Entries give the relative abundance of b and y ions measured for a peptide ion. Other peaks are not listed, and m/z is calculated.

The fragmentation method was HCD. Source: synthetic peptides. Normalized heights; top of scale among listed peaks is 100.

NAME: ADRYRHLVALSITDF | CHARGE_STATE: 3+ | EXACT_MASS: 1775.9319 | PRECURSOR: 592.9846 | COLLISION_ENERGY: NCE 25
|| mass/charge || Relative intensity || Annotation ||
|| 166.086 || 42 || y1 ||
|| 281.113 || 34 || y2 ||
|| 382.161 || 7 || y3 ||
|| 506.278 || 3 || b8²⁺ ||
|| 541.796 || 2 || b9²⁺ ||
|| 598.338 || 10 || b10²⁺ ||
|| 641.854 || 37 || b11²⁺ ||
|| 698.396 || 56 || b12²⁺ ||
|| 748.920 || 64 || b13²⁺ ||
|| 806.434 || 100 || b14²⁺ ||
//

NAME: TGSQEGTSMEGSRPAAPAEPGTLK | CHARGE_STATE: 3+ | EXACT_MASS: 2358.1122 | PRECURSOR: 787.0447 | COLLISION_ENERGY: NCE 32
|| mass/charge || Relative intensity || Annotation ||
|| 147.113 || 15 || y1 ||
|| 159.076 || 39 || b2 ||
|| 246.108 || 13 || b3 ||
|| 260.197 || 18 || y2 ||
|| 361.245 || 7 || y3 ||
|| 374.167 || 12 || b4 ||
|| 406.729 || 4 || y8²⁺ ||
|| 418.266 || 3 || y4 ||
|| 503.210 || 12 || b5 ||
|| 515.319 || 100 || y5 ||
|| 526.293 || 2 || y11²⁺ ||
|| 560.231 || 2 || b6 ||
|| 604.343 || 3 || y12²⁺ ||
|| 644.361 || 3 || y6 ||
|| 647.859 || 2 || y13²⁺ ||
|| 676.370 || 27 || y14²⁺ ||
|| 715.398 || 2 || y7 ||
|| 740.891 || 22 || y15²⁺ ||
|| 774.341 || 1 || b16²⁺ ||
|| 806.412 || 20 || y16²⁺ ||
|| 812.451 || 19 || y8 ||
|| 849.928 || 42 || y17²⁺ ||
|| 883.488 || 3 || y9 ||
|| 900.451 || 22 || y18²⁺ ||
|| 922.908 || 1 || b19²⁺ ||
|| 928.962 || 97 || y19²⁺ ||
|| 993.483 || 56 || y20²⁺ ||
|| 1051.578 || 10 || y11 ||
|| 1057.513 || 7 || y21²⁺ ||
|| 1101.029 || 6 || y22²⁺ ||
|| 1129.540 || 3 || y23²⁺ ||
|| 1351.733 || 2 || y14 ||
|| 1480.775 || 1 || y15 ||
//

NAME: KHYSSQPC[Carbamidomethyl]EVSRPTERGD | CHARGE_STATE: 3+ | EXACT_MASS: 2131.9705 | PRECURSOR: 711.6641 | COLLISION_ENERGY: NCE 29
|| mass/charge || Relative intensity || Annotation ||
|| 266.161 || 13 || b2 ||
|| 347.167 || 1 || y3 ||
|| 429.224 || 5 || b3 ||
|| 508.760 || 3 || y9²⁺ ||
|| 516.257 || 1 || b4 ||
|| 559.240 || 1 || b9²⁺ ||
|| 653.296 || 1 || y11²⁺ ||
|| 674.310 || 3 || y6 ||
|| 701.823 || 12 || y12²⁺ ||
|| 730.341 || 1 || b12²⁺ ||
|| 731.347 || 3 || b6 ||
|| 765.852 || 2 || y13²⁺ ||
|| 809.368 || 9 || y14²⁺ ||
|| 852.884 || 45 || y15²⁺ ||
|| 934.416 || 100 || y16²⁺ ||
|| 1002.945 || 12 || y17²⁺ ||
//

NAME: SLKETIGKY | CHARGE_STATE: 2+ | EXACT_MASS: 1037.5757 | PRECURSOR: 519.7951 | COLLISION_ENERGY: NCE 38
|| mass/charge || Relative intensity || Annotation ||
|| 182.081 || 75 || y1 ||
|| 201.123 || 38 || b2 ||
|| 310.176 || 60 || y2 ||
|| 329.218 || 13 || b3 ||
|| 367.198 || 90 || y3 ||
|| 419.737 || 39 || y7²⁺ ||
|| 458.261 || 53 || b4 ||
|| 476.279 || 5 || y8²⁺ ||
|| 480.282 || 35 || y4 ||
|| 559.309 || 46 || b5 ||
|| 581.329 || 55 || y5 ||
|| 672.393 || 16 || b6 ||
|| 710.372 || 67 || y6 ||
|| 729.414 || 14 || b7 ||
|| 838.467 || 100 || y7 ||
|| 857.509 || 4 || b8 ||
//

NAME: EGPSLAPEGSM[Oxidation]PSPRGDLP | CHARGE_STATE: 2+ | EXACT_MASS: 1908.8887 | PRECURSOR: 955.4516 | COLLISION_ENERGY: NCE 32
|| mass/charge || Relative intensity || Annotation ||
|| 116.071 || 3 || y1 ||
|| 371.156 || 4 || b4 ||
|| 484.240 || 5 || b5 ||
|| 555.277 || 20 || b6 ||
|| 654.357 || 10 || y6 ||
|| 678.317 || 32 || y13²⁺ ||
|| 713.835 || 13 || y14²⁺ ||
|| 838.442 || 46 || y8 ||
|| 1072.509 || 6 || y10 ||
|| 1129.531 || 17 || y11 ||
|| 1258.573 || 5 || y12 ||
|| 1355.626 || 100 || y13 ||
|| 1426.663 || 30 || y14 ||
//

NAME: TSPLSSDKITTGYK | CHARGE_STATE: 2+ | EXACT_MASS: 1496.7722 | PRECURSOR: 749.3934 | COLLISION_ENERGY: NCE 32
|| mass/charge || Relative intensity || Annotation ||
|| 147.113 || 7 || y1 ||
|| 189.087 || 7 || b2 ||
|| 286.140 || 2 || b3 ||
|| 310.176 || 3 || y2 ||
|| 367.198 || 5 || y3 ||
|| 399.224 || 2 || b4 ||
|| 405.740 || 1 || y7²⁺ ||
|| 463.253 || 1 || y8²⁺ ||
|| 468.245 || 6 || y4 ||
|| 486.256 || 1 || b5 ||
|| 506.769 || 1 || y9²⁺ ||
|| 550.285 || 12 || y10²⁺ ||
|| 569.293 || 9 || y5 ||
|| 573.288 || 1 || b6 ||
|| 606.827 || 8 || y11²⁺ ||
|| 655.354 || 100 || y12²⁺ ||
|| 676.341 || 1 || b13²⁺ ||
|| 682.377 || 5 || y6 ||
|| 688.315 || 1 || b7 ||
|| 698.870 || 11 || y13²⁺ ||
|| 810.472 || 6 || y7 ||
|| 816.410 || 1 || b8 ||
|| 925.499 || 5 || y8 ||
|| 929.494 || 1 || b9 ||
|| 1012.531 || 10 || y9 ||
|| 1030.542 || 1 || b10 ||
|| 1099.563 || 27 || y10 ||
|| 1188.611 || 1 || b12 ||
|| 1212.647 || 7 || y11 ||
|| 1309.700 || 8 || y12 ||
|| 1351.674 || 1 || b13 ||
|| 1396.732 || 1 || y13 ||
//

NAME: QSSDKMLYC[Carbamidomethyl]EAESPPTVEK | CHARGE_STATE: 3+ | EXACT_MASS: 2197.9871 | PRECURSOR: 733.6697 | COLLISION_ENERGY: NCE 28
|| mass/charge || Relative intensity || Annotation ||
|| 147.113 || 26 || y1 ||
|| 216.098 || 12 || b2 ||
|| 276.155 || 11 || y2 ||
|| 335.692 || 17 || y6²⁺ ||
|| 375.224 || 3 || y3 ||
|| 557.239 || 3 || b9²⁺ ||
|| 573.324 || 18 || y5 ||
|| 621.760 || 5 || b10²⁺ ||
|| 623.785 || 11 || y11²⁺ ||
|| 657.279 || 4 || b11²⁺ ||
|| 670.377 || 100 || y6 ||
|| 677.292 || 4 || b6 ||
|| 757.409 || 73 || y7 ||
|| 790.376 || 10 || b7 ||
|| 886.452 || 45 || y8 ||
|| 953.440 || 6 || b8 ||
|| 957.489 || 39 || y9 ||
|| 992.456 || 12 || y17²⁺ ||
|| 1035.972 || 9 || y18²⁺ ||
|| 1086.531 || 21 || y10 ||
|| 1246.562 || 8 || y11 ||
//

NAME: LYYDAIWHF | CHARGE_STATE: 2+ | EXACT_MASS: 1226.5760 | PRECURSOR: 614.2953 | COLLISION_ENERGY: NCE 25
|| mass/charge || Relative intensity || Annotation ||
|| 166.086 || 1 || y1 ||
|| 277.155 || 38 || b2 ||
|| 303.145 || 14 || y2 ||
|| 440.218 || 3 || b3 ||
|| 476.222 || 4 || y7²⁺ ||
|| 489.224 || 14 || y3 ||
|| 531.756 || 1 || b8²⁺ ||
|| 555.245 || 2 || b4 ||
|| 557.753 || 4 || y8²⁺ ||
|| 602.309 || 8 || y4 ||
|| 626.282 || 3 || b5 ||
|| 673.346 || 12 || y5 ||
|| 739.366 || 1 || b6 ||
|| 788.373 || 24 || y6 ||
|| 925.445 || 1 || b7 ||
|| 951.436 || 100 || y7 ||
|| 1114.499 || 16 || y8 ||
//

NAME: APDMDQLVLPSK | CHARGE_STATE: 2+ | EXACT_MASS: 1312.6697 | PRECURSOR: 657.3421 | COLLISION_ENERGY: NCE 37
|| mass/charge || Relative intensity || Annotation ||
|| 147.113 || 16 || y1 ||
|| 169.097 || 8 || b2 ||
|| 234.145 || 26 || y2 ||
|| 284.124 || 22 || b3 ||
|| 331.198 || 100 || y3 ||
|| 415.165 || 2 || b4 ||
|| 444.282 || 31 || y4 ||
|| 530.192 || 5 || b5 ||
|| 543.350 || 7 || y5 ||
|| 621.824 || 5 || y11²⁺ ||
|| 656.434 || 5 || y6 ||
|| 658.250 || 5 || b6 ||
|| 771.334 || 6 || b7 ||
|| 784.493 || 5 || y7 ||
|| 870.403 || 3 || b8 ||
|| 899.520 || 7 || y8 ||
|| 983.487 || 1 || b9 ||
|| 1030.560 || 5 || y9 ||
|| 1145.587 || 9 || y10 ||
|| 1242.640 || 1 || y11 ||
//

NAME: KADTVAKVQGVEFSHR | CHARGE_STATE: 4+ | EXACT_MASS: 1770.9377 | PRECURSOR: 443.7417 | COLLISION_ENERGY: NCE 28
|| mass/charge || Relative intensity || Annotation ||
|| 156.593 || 13 || y2²⁺ ||
|| 175.119 || 30 || y1 ||
|| 200.109 || 23 || y3²⁺ ||
|| 200.139 || 18 || b2 ||
|| 258.145 || 3 || b5²⁺ ||
|| 273.643 || 59 || y4²⁺ ||
|| 293.663 || 1 || b6²⁺ ||
|| 312.178 || 41 || y2 ||
|| 314.519 || 1 || b9³⁺ ||
|| 315.166 || 11 || b3 ||
|| 320.495 || 1 || y8³⁺ ||
|| 333.526 || 3 || b10³⁺ ||
|| 338.164 || 22 || y5²⁺ ||
|| 353.517 || 8 || y9³⁺ ||
|| 357.711 || 2 || b7²⁺ ||
|| 366.549 || 1 || b11³⁺ ||
|| 387.698 || 5 || y6²⁺ ||
|| 396.216 || 9 || y10³⁺ ||
|| 399.210 || 100 || y3 ||
|| 407.245 || 8 || b8²⁺ ||
|| 409.563 || 1 || b12³⁺ ||
|| 416.209 || 31 || y7²⁺ ||
|| 416.214 || 31 || b4 ||
|| 419.895 || 6 || y11³⁺ ||
|| 452.918 || 3 || y12³⁺ ||
|| 480.238 || 11 || y8²⁺ ||
|| 486.600 || 7 || y13³⁺ ||
|| 487.596 || 1 || b14³⁺ ||
|| 499.785 || 33 || b10²⁺ ||
|| 515.282 || 15 || b5 ||
|| 524.943 || 7 || y14³⁺ ||
|| 529.773 || 10 || y9²⁺ ||
|| 533.283 || 1 || b15³⁺ ||
|| 546.278 || 62 || y4 ||
|| 548.622 || 9 || y15³⁺ ||
|| 549.319 || 15 || b11²⁺ ||
|| 586.320 || 15 || b6 ||
|| 593.820 || 8 || y10²⁺ ||
|| 613.841 || 19 || b12²⁺ ||
|| 629.339 || 19 || y11²⁺ ||
|| 675.321 || 38 || y5 ||
|| 678.873 || 8 || y12²⁺ ||
|| 687.375 || 3 || b13²⁺ ||
|| 714.414 || 5 || b7 ||
|| 729.397 || 5 || y13²⁺ ||
|| 730.891 || 1 || b14²⁺ ||
|| 774.389 || 2 || y6 ||
|| 786.910 || 2 || y14²⁺ ||
|| 831.411 || 8 || y7 ||
|| 941.541 || 1 || b9 ||
|| 959.469 || 3 || y8 ||
|| 1058.538 || 2 || y9 ||
//